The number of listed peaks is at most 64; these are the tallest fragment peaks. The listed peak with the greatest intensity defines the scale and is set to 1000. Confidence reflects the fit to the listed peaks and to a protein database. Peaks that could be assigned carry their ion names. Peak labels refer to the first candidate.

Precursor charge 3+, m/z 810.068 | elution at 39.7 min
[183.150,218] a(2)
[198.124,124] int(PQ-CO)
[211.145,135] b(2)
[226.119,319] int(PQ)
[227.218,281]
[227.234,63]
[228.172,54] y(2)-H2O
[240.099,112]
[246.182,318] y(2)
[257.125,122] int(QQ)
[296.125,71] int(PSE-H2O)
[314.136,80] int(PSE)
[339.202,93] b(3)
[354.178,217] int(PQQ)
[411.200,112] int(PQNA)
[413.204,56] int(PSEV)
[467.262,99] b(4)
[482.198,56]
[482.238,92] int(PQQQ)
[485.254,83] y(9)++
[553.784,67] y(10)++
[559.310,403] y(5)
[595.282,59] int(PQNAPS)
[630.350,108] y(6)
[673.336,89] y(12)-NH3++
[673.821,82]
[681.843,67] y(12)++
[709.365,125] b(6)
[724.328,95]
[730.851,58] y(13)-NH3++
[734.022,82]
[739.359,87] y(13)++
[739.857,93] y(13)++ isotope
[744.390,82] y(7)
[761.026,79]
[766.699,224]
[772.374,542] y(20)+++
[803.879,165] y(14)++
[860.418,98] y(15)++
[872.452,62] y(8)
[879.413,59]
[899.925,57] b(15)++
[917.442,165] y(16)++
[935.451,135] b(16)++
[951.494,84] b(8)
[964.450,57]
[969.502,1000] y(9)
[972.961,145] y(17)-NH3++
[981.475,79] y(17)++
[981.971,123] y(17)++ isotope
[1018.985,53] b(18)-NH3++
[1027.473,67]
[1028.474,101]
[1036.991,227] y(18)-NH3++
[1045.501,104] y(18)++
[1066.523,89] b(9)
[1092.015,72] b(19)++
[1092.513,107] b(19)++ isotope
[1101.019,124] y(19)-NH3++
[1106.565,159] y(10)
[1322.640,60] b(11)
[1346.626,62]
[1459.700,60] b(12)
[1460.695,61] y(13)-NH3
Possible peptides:
1. LPQQQNLEDQQHPQNAPSEVK: near certain, 99%
PTMs: none
Elemental formula: C102H162N32O37
Calculated monoisotopic mass: 2427.1779 Da
Matched intensity: 84%
Bonds covered: 16 of 20
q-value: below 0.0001
Taxon: Danio rerio
Order taken from the database: P17-E19, V20-K21

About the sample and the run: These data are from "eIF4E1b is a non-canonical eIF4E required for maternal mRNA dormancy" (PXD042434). Source organism: Danio rerio. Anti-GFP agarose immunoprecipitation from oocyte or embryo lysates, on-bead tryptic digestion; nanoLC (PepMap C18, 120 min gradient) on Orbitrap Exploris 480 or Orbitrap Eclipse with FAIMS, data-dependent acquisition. For digestion, trypsin was used. Fragmentation technique: HCD.